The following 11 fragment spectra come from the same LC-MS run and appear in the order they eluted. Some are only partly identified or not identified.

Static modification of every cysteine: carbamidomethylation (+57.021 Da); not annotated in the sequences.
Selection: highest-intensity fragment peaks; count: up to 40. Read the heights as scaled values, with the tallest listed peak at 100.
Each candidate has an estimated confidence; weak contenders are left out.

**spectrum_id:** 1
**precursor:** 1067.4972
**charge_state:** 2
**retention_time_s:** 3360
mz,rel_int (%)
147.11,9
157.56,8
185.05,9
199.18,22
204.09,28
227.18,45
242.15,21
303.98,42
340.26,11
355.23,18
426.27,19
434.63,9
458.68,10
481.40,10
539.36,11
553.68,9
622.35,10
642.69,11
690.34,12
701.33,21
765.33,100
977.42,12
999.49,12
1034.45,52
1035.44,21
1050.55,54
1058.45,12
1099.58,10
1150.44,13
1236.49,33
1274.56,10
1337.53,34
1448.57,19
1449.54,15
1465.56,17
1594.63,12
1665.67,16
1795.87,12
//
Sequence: LLIQAEQTSDGPDPCDM[Oxidation]VK at M+1 - 85%; alternatively LLIQAEQTSDGPDP[Oxidation]CDMVK at M+1 - 15%
Modifications: oxidation on M17
Peak assignments, assuming the first: y1 (147.11) | a2 (199.18) | b2 (227.18) | internal-IQ (242.15) | b3 (340.26) | b5 (539.36) | y6-CH4SO (701.33) | y6 (765.33) | y8 (977.42) | y9 (1034.45) | b10 (1099.58) | y11 (1236.49) | y12 (1337.53) | y13-NH3 (1448.57) | y14 (1594.63) | y15 (1665.67)

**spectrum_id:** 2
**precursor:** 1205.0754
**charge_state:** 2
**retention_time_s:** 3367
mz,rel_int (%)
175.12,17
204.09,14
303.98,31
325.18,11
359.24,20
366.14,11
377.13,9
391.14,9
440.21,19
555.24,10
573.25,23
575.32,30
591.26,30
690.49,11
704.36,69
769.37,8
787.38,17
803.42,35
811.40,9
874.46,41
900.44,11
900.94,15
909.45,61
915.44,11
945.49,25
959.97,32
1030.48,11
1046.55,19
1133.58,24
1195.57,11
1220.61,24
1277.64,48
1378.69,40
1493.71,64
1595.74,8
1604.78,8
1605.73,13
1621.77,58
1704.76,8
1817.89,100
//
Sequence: LSSSDTPVQDTGSSTAAVETDALR at M+1 - 99%
Modifications: none
Peak assignments: y1 (175.12) | internal-PVQ (325.18) | y3 (359.24) | internal-SSSD (377.13) | internal-SSDT (391.14) | internal-PVQD (440.21) | b6-H2O (573.25) | y5 (575.32) | b6 (591.26) | y6 (704.36) | b8-H2O (769.37) | b8 (787.38) | y7 (803.42) | y16++ (811.40) | y8 (874.46) | y18-H2O++ (900.44) | y18-NH3++ (900.94) | y18++ (909.45) | b9 (915.44) | y9 (945.49) | y19++ (959.97) | b10 (1030.48) | y10 (1046.55) | y11 (1133.58) | prec-H2O++ (1195.57) | y12 (1220.61) | y13 (1277.64) | y14 (1378.69) | y15 (1493.71) | b17 (1605.73) | y16 (1621.77) | y18 (1817.89)

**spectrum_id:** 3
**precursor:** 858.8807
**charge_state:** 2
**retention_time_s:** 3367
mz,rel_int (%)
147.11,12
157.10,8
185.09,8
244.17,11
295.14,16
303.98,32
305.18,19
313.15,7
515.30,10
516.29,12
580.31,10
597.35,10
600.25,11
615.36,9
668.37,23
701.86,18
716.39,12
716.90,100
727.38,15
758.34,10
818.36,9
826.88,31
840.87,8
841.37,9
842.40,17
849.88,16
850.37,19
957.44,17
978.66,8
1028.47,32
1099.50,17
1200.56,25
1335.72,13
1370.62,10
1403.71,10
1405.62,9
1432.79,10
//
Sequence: PSQGM[Oxidation]TAADDFFQGTK - 99%
Modifications: oxidation on M5
Mass error: +0.4 ppm
Peak assignments: y1 (147.11) | a2 (157.10) | b2 (185.09) | b3-H2O (295.14) | y3 (305.18) | b3 (313.15) | y5 (580.31) | b6-H2O (600.25) | y6 (727.38) | y14-NH3++ (758.34) | prec-CH4SO++ (826.88) | y7 (842.40) | prec-H2O++ (849.88) | prec-NH3++ (850.37) | y8 (957.44) | y9 (1028.47) | y10 (1099.50) | y11 (1200.56)

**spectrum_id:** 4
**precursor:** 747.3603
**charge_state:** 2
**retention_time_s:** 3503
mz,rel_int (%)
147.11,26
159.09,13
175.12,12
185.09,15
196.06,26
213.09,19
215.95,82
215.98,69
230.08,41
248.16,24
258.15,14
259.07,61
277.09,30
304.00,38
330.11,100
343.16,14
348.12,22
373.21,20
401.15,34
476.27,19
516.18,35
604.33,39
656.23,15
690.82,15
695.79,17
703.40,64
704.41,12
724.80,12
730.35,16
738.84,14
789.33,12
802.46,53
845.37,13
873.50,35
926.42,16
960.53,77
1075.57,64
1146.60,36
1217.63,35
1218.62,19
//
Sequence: EM[Oxidation]AAN[Deamidated]SAVVQDITK - 99%
Modifications: oxidation on M2 and deamidation on N5
Mass error: -1.3 ppm
Peak assignments: y1 (147.11) | b2-CH4SO (213.09) | y2 (248.16) | internal-SAV (258.15) | b2-H2O (259.07) | b2 (277.09) | b3-H2O (330.11) | internal-VQD (343.16) | b3 (348.12) | b4-H2O (401.15) | y4 (476.27) | b5-H2O (516.18) | y5 (604.33) | y6 (703.40) | prec-NH3++ (738.84) | y7 (802.46) | y8 (873.50) | y9 (960.53) | y10 (1075.57) | y11 (1146.60) | y12 (1217.63)

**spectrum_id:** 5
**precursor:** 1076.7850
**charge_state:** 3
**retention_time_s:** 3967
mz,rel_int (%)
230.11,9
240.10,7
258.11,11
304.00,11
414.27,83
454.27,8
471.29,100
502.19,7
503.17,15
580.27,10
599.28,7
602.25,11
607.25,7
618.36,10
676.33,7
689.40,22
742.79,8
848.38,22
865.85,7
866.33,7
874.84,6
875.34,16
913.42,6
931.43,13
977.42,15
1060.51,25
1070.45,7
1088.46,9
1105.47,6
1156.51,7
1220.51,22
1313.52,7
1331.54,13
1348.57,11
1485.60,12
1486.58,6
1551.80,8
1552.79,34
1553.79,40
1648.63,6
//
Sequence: QEFDVMEDHAQGDYTLQDQEGDM[Oxidation]DPGLK at M+1 - 85%
Modifications: oxidation on M23
Peak assignments: a2 (230.11) | b2-H2O (240.10) | b2 (258.11) | y4 (414.27) | b4-H2O (502.19) | b4-NH3 (503.17) | b5-NH3 (602.25) | y6 (676.33) | b13-H2O++ (742.79) | y8 (848.38) | b15-H2O++ (874.84) | b15-NH3++ (875.34) | y9-CH4SO (913.42) | y9 (977.42) | prec-H2O+++ (1070.45) | y10-NH3 (1088.46) | y10 (1105.47) | y11-CH4SO (1156.51) | y11 (1220.51) | b11-NH3 (1313.52) | y12-NH3 (1331.54) | y12 (1348.57) | y26++ (1485.60) | b14-NH3 (1648.63)

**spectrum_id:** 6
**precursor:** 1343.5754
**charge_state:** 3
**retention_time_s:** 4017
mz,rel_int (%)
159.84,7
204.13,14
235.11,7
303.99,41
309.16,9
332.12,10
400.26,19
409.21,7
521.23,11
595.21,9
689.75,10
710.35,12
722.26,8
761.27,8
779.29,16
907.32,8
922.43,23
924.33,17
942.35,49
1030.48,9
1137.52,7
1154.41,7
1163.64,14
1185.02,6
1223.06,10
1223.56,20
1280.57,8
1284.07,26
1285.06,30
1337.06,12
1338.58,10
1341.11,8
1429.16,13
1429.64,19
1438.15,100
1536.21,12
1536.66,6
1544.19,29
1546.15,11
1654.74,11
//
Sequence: DFSEDQGYPDPPN[Deamidated]PCPVGKTDDGCLENTPDTAEFSR - 25%; alternatively DFSEDQGYPDPPNPCPVGKTDDGCLENTPDTAEFSR at M+1 - 20%; alternatively DFSEDQGYPDPPNPCPVGKTDDGCLEN[Deamidated]TPDTAEFSR - 15%
Peak assignments, assuming the first: a2 (235.11) | b3-H2O (332.12) | y3 (409.21) | y4-NH3 (521.23) | y6 (710.35) | b6 (722.26) | b7-H2O (761.27) | b7 (779.29) | y8 (922.43) | b8-H2O (924.33) | b8 (942.35) | y10 (1137.52) | b10 (1154.41) | y26-NH3++ (1429.64) | y26++ (1438.15) | y28++ (1544.19)

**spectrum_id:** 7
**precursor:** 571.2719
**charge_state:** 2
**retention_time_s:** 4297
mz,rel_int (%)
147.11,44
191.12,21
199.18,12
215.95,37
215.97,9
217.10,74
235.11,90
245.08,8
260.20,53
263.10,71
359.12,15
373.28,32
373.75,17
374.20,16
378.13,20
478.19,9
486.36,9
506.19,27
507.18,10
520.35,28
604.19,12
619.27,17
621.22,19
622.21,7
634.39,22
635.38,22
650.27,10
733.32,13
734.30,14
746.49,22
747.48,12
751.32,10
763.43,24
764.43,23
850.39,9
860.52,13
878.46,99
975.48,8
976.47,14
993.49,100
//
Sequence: FDDENFILK at M+1 - 90%
Modifications: none
Peak assignments: y1 (147.11) | a2 (235.11) | internal-DE (245.08) | y2 (260.20) | b2 (263.10) | internal-DEN (359.12) | y3 (373.28) | b3 (378.13) | internal-DENF (506.19) | y4 (520.35) | b5-NH3 (604.19) | b5 (621.22) | y5 (634.39) | y6 (763.43) | y7 (878.46) | y8-H2O (975.48) | y8 (993.49)

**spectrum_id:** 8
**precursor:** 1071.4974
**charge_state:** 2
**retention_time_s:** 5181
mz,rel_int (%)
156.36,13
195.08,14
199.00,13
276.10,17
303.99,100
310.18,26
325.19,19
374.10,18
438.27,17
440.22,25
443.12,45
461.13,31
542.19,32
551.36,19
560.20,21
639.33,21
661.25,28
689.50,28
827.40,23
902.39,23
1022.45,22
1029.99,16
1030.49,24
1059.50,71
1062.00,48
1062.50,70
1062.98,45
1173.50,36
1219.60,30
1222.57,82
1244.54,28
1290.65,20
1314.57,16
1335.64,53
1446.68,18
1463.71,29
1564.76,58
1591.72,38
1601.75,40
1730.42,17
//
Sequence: QM[Oxidation]DSVTQLYTMTSSLEYK at M+1 - 99%
Modifications: oxidation on M2
Peak assignments: b2 (276.10) | y2 (310.18) | b3-NH3 (374.10) | b4-NH3 (461.13) | b5-NH3 (560.20) | y5 (639.33) | b6-NH3 (661.25) | y7 (827.40) | b8-NH3 (902.39) | y9 (1059.50) | prec-H2O++ (1062.00) | prec-H2O++ isotope (1062.50) | y10 (1222.57) | b11 (1314.57) | y11 (1335.64) | y12-NH3 (1446.68) | y12 (1463.71) | y13 (1564.76)

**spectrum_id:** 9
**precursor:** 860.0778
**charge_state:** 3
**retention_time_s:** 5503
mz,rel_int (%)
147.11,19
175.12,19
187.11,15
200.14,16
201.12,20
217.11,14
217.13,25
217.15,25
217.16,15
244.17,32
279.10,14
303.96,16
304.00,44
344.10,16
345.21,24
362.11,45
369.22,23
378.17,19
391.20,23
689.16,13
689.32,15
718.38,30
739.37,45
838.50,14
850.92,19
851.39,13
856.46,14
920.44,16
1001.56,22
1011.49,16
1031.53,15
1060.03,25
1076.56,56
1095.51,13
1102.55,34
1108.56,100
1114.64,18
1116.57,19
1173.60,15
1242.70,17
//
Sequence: NSCPPTSELLGSPDRLFWEPM[Oxidation]K at M+1 - 45%; alternatively NSCPPTSELLGSPDRLFWEP[Oxidation]MK at M+1 - 15%
Peak assignments, assuming the first: y1 (147.11) | b3-H2O (344.10) | b3 (362.11) | y3 (391.20) | y19+++ (739.37) | y17++ (1011.49) | y18++ (1060.03) | y19-CH4SO++ (1076.56) | y19++ (1108.56) | y9-CH4SO (1173.60)

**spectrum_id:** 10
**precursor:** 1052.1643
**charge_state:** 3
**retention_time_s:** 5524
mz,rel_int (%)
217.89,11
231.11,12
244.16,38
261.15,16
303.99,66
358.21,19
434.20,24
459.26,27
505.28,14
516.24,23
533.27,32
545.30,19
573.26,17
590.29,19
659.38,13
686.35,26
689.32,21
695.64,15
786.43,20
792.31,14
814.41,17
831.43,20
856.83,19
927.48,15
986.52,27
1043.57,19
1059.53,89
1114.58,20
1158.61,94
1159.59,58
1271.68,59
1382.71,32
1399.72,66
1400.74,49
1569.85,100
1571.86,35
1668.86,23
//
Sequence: SNCISEEERDAYEELLTQAEIQGNINK at M+1 - 90%
Modifications: only the fixed ones
Peak assignments: y2 (261.15) | y5 (545.30) | y7 (786.43) | b13++ (792.31) | b14++ (856.83) | y9 (986.52) | y10 (1114.58)

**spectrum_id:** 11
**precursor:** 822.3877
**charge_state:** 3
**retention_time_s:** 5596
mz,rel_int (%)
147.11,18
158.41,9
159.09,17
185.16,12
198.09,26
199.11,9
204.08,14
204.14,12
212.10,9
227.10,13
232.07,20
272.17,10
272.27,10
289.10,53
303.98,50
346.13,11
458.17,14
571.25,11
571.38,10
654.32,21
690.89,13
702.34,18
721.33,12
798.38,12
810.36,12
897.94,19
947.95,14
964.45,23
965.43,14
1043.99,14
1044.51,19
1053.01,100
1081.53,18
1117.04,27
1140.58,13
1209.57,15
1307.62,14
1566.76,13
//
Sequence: ACGAPNVVEDEIDQYLSRQDGK at M+1 - 90%
Modifications: only the fixed ones
Peak assignments: y1 (147.11) | a2 (204.08) | y2 (204.14) | internal-PN (212.10) | b2 (232.07) | b3 (289.10) | y21+++ (798.38) | y15++ (897.94) | y18-H2O++ (1043.99) | y18-NH3++ (1044.51) | y18++ (1053.01) | y20++ (1117.04) | y10 (1209.57) | y13 (1566.76)

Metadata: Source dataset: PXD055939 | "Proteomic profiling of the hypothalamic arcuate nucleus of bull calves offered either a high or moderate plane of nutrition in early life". Biological source: Bos taurus. Experimental condition: material: hypothalamic arcuate nucleus. The sample was digested using trypsin. The instrument in this experiment was Q Exactive HF; ions were fragmented by HCD.